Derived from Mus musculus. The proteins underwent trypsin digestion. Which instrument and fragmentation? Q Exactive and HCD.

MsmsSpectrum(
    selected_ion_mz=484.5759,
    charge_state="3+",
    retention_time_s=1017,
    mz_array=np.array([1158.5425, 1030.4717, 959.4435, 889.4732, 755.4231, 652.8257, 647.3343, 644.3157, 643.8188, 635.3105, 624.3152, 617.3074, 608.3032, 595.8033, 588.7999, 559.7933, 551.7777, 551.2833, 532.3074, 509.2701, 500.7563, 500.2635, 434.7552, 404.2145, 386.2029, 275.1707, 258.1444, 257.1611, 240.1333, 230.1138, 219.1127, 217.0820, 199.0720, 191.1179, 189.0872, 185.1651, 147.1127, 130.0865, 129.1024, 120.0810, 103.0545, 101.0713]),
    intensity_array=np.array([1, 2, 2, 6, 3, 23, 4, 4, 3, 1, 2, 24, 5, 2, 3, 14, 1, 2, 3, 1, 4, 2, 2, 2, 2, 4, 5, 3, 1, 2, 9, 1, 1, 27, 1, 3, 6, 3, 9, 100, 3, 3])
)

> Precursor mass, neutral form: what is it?
M = (m/z − 1.00728) × 3 = 1450.706 Da.

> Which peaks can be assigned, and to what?
immonium Q 101.0713; immonium F 120.0810; y(1)-H2O 129.1024; y(1)-NH3 130.0865; y(1) 147.1127; int(DT-CO) 189.0872; a(2) 191.1179; int(DT-H2O) 199.0720; int(DT) 217.0820; b(2) 219.1127; int(TQ) 230.1138; y(2)-H2O 257.1611; y(2)-NH3 258.1444; y(2) 275.1707; y(3)-H2O 386.2029; y(3) 404.2145; y(7)-H2O++ 500.2635; y(7)-NH3++ 500.7563; y(7)++ 509.2701; y(4) 532.3074; y(8)-NH3++ 551.2833; y(8)++ 559.7933; y(9)-H2O++ 608.3032; y(9)++ 617.3074; y(10)-H2O++ 643.8188; y(10)-NH3++ 644.3157; y(5) 647.3343; y(10)++ 652.8257; y(6) 889.4732

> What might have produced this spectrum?
FADTQK[+114.0429]DKEQK - 99%

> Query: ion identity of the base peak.
Assignment for m/z 120.0810: immonium F, i.e. the immonium ion of phenylalanine.

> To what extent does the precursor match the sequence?
Error in ppm: +0.4 (calculated m/z 484.5757).